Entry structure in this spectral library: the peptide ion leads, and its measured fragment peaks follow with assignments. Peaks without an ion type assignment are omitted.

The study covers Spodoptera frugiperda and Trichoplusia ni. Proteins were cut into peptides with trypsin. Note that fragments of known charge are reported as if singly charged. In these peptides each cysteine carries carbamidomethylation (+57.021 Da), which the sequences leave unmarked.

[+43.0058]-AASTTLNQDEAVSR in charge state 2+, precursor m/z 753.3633
158.093 (int. 1) [a2]
175.119 (int. 5) [y1]
185.092 (int. 4) [internal TT-18]
186.087 (int. 19) [b2]
203.103 (int. 1) [internal TT]
245.124 (int. 5) [a3]
255.109 (int. 14) [b3-18]
262.151 (int. 17) [y2]
273.120 (int. 11) [b3]
356.156 (int. 11) [b4-18]
361.220 (int. 6) [y3]
432.257 (int. 12) [y4]
457.204 (int. 18) [b5-18]
543.287 (int. 2) [y5-18]
561.299 (int. 17) [y5]
570.286 (int. 5) [b6-18]
676.327 (int. 20) [y6]
786.375 (int. 1) [y7-18]
787.363 (int. 6) [y7-17]
804.385 (int. 22) [y7]
901.404 (int. 13) [y8-17]
918.428 (int. 100) [y8]
1013.499 (int. 1) [y9-18]
1014.478 (int. 4) [y9-17]
1031.513 (int. 59) [y9]
1115.531 (int. 4) [y10-17]
1132.562 (int. 50) [y10]
1233.608 (int. 23) [y11]
1320.643 (int. 5) [y12]
1391.685 (int. 1) [y13]
Match confidence: good, 85%

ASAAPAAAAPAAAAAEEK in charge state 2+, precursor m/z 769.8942
141.102 (int. 9) [internal AP-28]
159.077 (int. 2) [b2]
169.097 (int. 17) [internal AP]
212.103 (int. 48) [b3-18]
230.114 (int. 24) [b3]
240.134 (int. 26) [internal AAP]
273.156 (int. 7) [a4]
276.155 (int. 3) [y2]
301.150 (int. 16) [b4]
311.171 (int. 44) [internal AAPA]
327.168 (int. 2) [internal SAAP]
380.193 (int. 2) [b5-18]
382.209 (int. 31) [internal PAAAA]
398.207 (int. 3) [b5]
451.230 (int. 4) [b6-18]
453.250 (int. 13) [internal PAAAAA]
469.244 (int. 2) [b6]
476.234 (int. 7) [y4]
547.271 (int. 7) [y5]
618.307 (int. 7) [y6]
689.346 (int. 7) [y7]
857.438 (int. 100) [y9]
928.474 (int. 40) [y10]
999.517 (int. 20) [y11]
1070.554 (int. 20) [y12]
1141.587 (int. 14) [y13]
1220.627 (int. 5) [y14-18]
1238.640 (int. 89) [y14]
1309.695 (int. 2) [y15]
Match confidence: firm, 99%

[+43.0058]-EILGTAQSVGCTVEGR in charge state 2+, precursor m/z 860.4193
145.061 (int. 3) [a1]
173.056 (int. 51) [b1]
175.119 (int. 6) [y1]
232.141 (int. 29) [y2]
286.140 (int. 78) [b2]
361.183 (int. 14) [y3]
399.225 (int. 32) [b3]
456.245 (int. 14) [b4]
539.283 (int. 19) [b5-18]
561.303 (int. 8) [y5]
610.321 (int. 14) [b6-18]
778.355 (int. 92) [y7]
877.417 (int. 36) [y8]
964.452 (int. 78) [y9]
1075.492 (int. 6) [y10-17]
1092.510 (int. 75) [y10]
1163.551 (int. 54) [y11]
1264.602 (int. 36) [y12]
1303.611 (int. 24) [y13-18]
1321.617 (int. 100) [y13]
Match confidence: good, 90%